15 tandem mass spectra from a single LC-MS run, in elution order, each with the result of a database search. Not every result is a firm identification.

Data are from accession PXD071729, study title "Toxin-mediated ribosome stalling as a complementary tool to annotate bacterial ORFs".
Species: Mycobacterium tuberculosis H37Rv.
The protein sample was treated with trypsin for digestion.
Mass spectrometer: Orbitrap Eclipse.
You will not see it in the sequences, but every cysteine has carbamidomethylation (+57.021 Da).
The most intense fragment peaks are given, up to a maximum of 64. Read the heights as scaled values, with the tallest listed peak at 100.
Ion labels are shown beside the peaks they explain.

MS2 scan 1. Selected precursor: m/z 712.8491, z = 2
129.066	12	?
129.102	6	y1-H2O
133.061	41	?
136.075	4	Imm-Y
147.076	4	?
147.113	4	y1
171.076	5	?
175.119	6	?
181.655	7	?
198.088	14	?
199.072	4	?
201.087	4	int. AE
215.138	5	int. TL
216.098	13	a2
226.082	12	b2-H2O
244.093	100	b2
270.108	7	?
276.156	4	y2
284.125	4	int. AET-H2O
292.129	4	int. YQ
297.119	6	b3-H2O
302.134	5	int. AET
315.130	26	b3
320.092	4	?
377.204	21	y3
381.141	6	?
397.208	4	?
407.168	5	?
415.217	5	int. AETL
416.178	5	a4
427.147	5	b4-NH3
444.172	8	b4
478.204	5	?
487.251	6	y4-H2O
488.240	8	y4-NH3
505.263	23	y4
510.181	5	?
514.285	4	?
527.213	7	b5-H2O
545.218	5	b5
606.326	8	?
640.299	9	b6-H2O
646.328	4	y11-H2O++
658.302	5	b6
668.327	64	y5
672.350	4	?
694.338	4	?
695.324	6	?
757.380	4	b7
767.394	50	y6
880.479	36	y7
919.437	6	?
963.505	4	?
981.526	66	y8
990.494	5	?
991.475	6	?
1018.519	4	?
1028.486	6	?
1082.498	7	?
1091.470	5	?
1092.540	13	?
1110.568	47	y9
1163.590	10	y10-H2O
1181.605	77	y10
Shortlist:
  N[Deamidated]QAETLVYQTEK (highly likely)
  NQ[Deamidated]AETLVYQTEK (less likely)
The doubt is over which residue is modified.
Modified residues: deamidation on N1
Calculated monoisotopic mass: 1423.6831 Da
Mass error: +0.4 ppm
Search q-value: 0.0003

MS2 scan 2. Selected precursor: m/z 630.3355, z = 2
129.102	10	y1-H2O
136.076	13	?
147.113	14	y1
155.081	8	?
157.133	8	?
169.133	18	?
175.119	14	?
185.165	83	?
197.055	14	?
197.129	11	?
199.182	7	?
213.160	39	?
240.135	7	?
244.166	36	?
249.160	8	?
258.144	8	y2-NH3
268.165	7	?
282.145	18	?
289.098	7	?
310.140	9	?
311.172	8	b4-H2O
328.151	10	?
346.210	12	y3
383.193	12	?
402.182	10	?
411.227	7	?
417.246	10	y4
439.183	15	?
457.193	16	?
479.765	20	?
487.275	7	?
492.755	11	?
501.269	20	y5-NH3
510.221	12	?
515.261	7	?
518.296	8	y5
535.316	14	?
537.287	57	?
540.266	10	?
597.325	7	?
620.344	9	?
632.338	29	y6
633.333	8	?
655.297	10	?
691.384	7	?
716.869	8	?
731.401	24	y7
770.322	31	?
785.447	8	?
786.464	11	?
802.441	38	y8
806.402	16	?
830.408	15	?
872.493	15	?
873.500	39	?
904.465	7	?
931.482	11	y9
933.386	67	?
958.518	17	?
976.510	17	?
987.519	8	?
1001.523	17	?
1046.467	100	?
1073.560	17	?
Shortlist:
  ASGLEAVNTAAQK (almost certain)
Modified residues: none
Calculated monoisotopic mass: 1258.6517 Da
Mass error: +3.7 ppm
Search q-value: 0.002

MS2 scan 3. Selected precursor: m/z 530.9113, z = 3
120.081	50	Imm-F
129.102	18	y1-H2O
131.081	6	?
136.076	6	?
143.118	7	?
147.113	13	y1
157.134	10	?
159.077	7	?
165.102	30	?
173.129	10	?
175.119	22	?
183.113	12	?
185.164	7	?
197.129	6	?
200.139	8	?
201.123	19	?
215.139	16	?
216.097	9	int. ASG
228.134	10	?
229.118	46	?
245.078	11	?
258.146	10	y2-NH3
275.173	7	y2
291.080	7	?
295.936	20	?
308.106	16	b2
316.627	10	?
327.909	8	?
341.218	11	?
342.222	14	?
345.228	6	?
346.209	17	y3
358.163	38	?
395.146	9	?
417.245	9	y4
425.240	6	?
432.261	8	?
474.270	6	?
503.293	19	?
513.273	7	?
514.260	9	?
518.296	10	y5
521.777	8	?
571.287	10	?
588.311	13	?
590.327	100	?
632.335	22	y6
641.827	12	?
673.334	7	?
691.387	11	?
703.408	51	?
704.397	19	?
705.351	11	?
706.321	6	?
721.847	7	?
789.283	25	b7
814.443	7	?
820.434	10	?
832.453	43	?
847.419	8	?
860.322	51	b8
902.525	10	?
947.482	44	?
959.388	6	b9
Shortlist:
  FCASGLEAVNTAAQK with an aluminium ion in place of three protons (+23.958 Da); the site is not settled (highly likely)

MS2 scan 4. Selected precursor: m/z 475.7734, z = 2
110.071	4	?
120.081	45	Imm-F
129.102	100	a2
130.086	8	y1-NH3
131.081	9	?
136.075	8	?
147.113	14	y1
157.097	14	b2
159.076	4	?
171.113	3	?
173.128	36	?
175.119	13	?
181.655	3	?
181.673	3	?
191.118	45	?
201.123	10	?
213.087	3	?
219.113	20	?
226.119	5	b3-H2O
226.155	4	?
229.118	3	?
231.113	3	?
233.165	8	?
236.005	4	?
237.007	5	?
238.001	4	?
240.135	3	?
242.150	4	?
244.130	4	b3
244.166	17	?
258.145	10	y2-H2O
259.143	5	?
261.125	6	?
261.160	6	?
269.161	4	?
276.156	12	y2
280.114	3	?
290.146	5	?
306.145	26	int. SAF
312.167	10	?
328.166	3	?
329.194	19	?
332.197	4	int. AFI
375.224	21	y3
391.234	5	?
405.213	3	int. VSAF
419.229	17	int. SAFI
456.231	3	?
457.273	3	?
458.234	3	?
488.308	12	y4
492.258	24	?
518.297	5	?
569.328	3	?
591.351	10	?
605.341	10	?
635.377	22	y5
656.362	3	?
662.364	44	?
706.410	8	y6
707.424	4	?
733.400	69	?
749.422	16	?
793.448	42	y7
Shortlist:
  GVSAFIVEK picked at isotope +1 (almost certain)
Modified residues: none
Calculated monoisotopic mass: 948.5280 Da
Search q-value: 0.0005

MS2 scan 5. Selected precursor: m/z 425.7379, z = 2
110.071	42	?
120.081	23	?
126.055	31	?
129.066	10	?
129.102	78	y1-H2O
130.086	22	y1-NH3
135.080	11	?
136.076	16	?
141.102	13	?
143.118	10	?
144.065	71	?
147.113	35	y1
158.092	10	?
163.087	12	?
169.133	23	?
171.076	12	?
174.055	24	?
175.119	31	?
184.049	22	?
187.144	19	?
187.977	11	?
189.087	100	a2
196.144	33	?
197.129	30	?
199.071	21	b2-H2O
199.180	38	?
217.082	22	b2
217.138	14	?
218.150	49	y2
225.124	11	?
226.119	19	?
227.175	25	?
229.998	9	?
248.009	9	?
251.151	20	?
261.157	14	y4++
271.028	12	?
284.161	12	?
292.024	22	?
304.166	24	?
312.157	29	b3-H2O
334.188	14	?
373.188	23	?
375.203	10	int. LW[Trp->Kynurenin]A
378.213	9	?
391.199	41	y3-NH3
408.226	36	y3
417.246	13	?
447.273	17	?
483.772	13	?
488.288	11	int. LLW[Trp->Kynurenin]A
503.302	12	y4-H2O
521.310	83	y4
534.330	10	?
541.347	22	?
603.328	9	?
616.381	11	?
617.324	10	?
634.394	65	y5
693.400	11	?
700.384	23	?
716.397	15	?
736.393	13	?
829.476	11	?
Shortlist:
  DTLLW[Trp->Kynurenin]AK (highly likely)
Modified residues: oxidation to kynurenine on W5
Calculated monoisotopic mass: 849.4596 Da
Mass error: +1.9 ppm
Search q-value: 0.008

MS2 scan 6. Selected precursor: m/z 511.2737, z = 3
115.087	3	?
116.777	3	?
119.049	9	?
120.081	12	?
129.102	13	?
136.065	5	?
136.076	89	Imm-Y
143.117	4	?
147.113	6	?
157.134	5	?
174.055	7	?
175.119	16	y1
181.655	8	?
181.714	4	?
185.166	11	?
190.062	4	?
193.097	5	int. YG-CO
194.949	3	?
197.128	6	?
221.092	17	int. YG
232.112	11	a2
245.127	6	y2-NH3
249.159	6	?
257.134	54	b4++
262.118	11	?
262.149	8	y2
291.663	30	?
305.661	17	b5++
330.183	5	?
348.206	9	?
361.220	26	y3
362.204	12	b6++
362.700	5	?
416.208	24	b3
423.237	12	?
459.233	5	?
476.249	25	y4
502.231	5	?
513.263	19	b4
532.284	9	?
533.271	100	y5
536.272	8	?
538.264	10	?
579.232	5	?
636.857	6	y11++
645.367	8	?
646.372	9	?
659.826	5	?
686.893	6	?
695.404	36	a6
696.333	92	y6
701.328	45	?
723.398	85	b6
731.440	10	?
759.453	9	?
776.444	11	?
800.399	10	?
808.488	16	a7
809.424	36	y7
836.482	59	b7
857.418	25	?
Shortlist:
  CVRPPILYGDVSR (almost certain)
Modified residues: only the fixed ones
Calculated monoisotopic mass: 1530.7977 Da
Mass error: +1.0 ppm
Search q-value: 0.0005

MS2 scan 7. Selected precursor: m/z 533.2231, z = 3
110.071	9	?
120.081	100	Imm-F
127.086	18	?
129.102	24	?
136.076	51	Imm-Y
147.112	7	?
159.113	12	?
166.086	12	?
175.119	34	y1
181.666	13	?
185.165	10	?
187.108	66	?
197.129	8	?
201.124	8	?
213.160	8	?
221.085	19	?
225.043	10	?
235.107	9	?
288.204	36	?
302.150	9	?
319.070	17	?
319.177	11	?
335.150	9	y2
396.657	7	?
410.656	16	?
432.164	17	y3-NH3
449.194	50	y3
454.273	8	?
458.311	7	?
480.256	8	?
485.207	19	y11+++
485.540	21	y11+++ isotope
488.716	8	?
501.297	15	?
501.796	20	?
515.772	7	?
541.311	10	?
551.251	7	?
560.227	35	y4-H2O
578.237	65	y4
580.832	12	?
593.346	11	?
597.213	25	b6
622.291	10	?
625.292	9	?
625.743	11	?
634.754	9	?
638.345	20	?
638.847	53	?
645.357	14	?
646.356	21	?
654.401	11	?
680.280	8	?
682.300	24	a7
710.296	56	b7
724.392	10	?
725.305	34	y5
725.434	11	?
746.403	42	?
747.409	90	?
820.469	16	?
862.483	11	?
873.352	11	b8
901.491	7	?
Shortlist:
  GSPTTELYFENCR with an aluminium ion in place of three protons (+23.958 Da); the site is not settled (highly likely)

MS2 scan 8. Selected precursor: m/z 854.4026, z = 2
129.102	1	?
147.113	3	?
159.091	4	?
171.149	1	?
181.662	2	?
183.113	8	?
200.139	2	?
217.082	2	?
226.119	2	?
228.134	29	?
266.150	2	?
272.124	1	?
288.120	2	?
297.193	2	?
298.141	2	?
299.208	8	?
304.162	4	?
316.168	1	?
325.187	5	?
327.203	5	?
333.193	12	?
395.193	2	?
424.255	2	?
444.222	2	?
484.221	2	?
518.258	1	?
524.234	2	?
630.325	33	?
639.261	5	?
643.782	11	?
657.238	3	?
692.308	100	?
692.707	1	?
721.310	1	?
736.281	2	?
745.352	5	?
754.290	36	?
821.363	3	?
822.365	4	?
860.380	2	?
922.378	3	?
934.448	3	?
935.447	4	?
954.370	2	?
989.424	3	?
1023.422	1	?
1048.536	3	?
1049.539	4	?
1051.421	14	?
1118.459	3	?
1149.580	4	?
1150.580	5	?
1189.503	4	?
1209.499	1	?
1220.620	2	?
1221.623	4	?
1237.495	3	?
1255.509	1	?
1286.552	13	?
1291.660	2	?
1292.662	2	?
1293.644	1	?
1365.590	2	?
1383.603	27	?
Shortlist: unidentified

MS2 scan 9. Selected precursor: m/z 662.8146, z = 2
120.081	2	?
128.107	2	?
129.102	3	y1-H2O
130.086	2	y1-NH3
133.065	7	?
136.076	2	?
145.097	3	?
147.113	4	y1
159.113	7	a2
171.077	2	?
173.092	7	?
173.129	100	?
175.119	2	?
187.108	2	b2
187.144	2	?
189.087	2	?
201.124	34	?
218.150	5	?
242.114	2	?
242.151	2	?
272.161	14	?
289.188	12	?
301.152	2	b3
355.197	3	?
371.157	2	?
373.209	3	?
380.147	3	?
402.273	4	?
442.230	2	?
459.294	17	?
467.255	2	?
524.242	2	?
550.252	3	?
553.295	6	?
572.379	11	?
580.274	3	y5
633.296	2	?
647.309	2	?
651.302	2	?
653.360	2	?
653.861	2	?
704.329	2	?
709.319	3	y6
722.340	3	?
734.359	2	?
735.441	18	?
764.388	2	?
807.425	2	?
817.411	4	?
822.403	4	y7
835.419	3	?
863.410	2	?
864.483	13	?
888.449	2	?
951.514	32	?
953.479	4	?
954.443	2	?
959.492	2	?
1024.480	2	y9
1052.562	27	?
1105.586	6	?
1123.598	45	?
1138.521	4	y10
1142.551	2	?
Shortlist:
  SVNAMLEAGW[Trp->Kynurenin]DK (less likely)

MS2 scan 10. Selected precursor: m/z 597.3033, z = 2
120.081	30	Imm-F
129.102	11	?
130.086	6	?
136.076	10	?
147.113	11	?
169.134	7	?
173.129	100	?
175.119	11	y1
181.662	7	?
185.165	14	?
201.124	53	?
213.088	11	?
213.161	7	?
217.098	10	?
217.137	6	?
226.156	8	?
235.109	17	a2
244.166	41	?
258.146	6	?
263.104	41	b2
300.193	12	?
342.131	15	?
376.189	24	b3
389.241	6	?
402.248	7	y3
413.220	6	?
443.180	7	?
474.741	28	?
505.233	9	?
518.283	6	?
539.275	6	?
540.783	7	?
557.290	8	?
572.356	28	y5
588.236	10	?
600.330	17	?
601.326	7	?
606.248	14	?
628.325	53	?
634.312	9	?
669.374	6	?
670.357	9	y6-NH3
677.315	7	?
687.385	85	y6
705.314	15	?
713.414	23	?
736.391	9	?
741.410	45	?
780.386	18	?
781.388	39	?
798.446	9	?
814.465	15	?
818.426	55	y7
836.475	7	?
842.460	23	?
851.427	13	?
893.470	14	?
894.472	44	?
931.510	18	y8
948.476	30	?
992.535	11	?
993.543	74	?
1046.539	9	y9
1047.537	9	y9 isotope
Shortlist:
  FDLMN[Deamidated]GIQVR (almost certain)
Modified residues: deamidation on N5
Calculated monoisotopic mass: 1192.5910 Da
Mass error: +0.8 ppm
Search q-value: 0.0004

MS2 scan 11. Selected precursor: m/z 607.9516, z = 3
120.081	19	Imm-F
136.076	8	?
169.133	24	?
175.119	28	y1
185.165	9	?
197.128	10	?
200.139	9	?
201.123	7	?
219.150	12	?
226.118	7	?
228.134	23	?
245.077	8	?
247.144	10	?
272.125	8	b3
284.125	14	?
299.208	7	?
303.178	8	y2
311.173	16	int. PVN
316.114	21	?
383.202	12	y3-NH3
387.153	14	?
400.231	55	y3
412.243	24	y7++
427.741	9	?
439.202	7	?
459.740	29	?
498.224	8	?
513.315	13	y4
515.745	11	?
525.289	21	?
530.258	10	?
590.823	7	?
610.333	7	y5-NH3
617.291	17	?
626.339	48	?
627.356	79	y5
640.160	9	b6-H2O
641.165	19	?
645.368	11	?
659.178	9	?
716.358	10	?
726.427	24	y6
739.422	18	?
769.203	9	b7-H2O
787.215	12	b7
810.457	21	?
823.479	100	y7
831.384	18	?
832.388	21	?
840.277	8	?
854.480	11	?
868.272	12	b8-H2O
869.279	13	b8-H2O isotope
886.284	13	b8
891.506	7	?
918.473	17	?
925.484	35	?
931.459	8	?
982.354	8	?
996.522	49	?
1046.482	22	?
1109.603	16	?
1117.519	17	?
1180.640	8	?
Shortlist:
  DGVFADEVIPVNIPQR, carrying an iron(III) ion in place of three protons (+52.911 Da) at an undetermined site (highly likely)

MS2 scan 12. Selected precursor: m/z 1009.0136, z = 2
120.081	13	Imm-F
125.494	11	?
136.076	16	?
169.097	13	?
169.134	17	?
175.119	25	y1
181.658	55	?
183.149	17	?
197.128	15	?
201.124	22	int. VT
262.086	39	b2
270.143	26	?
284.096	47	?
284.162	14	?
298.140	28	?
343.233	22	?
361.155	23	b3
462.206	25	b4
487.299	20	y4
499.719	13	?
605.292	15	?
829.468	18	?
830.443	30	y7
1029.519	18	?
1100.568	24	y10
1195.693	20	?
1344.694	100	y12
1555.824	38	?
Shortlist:
  TCVTPLPFAQADLDALQR picked at isotope +1 (almost certain)
Modified residues: only the fixed ones
Calculated monoisotopic mass: 2015.0146 Da
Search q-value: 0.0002

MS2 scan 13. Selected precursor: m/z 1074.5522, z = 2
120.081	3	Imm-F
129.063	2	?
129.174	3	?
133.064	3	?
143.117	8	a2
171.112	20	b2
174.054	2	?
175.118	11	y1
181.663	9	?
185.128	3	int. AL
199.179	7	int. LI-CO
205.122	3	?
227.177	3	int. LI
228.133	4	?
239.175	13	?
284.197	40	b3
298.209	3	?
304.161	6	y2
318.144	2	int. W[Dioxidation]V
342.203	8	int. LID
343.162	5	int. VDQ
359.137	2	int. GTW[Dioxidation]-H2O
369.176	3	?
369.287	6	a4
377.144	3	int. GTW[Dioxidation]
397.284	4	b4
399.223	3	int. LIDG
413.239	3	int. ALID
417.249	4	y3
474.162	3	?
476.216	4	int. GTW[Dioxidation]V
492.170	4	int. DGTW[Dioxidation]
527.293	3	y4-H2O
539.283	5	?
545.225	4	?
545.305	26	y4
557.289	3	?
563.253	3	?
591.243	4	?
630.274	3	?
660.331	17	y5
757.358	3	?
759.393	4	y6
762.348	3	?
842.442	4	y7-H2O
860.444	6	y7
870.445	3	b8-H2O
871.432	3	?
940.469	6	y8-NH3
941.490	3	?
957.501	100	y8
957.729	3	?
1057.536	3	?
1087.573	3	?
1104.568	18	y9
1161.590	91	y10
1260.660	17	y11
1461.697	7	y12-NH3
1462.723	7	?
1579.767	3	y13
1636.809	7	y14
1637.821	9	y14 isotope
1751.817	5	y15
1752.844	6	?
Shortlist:
  VALIDGTW[Dioxidation]VGFPTVDQIER (highly likely)
Modified residues: dioxidation on W8
Calculated monoisotopic mass: 2147.0899 Da
Mass error: -0.0 ppm
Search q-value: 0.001

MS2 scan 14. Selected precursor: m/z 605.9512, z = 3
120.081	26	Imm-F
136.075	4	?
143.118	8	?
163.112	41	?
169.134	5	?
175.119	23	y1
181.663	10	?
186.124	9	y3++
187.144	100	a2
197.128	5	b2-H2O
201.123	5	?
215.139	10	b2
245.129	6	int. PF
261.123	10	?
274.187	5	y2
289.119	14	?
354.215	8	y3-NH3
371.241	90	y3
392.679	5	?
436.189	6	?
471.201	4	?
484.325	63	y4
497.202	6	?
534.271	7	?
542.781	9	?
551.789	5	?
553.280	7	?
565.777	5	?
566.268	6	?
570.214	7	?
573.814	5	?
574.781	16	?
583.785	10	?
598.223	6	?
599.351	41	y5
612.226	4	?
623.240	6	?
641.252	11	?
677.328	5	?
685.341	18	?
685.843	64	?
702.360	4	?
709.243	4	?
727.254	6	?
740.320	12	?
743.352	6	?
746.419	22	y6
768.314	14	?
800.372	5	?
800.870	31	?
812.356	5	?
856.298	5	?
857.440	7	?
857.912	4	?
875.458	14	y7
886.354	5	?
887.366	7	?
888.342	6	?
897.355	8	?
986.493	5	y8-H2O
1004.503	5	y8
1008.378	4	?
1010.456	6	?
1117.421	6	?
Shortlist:
  TLDDPFVEEFDLPVR plus an aluminium ion in place of three protons (+23.958 Da), site not determined (highly likely)

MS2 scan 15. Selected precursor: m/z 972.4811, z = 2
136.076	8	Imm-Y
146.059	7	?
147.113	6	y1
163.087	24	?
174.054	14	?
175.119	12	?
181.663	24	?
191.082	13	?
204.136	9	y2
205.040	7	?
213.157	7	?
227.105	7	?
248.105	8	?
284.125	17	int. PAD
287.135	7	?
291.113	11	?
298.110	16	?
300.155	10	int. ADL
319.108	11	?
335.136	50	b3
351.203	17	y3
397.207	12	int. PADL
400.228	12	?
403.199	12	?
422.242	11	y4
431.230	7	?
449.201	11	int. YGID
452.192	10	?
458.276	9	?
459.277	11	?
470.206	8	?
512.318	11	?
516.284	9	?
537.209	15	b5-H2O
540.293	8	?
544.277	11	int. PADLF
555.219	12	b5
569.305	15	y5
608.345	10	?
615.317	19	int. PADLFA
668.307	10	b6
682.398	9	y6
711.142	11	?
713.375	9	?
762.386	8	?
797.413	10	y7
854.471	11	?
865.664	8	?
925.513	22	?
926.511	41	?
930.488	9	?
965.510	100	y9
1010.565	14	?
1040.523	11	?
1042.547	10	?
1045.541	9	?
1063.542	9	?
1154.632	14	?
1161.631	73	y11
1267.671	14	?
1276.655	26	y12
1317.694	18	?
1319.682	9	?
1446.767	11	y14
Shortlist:
  SGW[Trp->Kynurenin]YGIDPVPADLFAFGK (highly likely)
Modified residues: oxidation to kynurenine on W3
Calculated monoisotopic mass: 1942.9465 Da
Mass error: +0.6 ppm
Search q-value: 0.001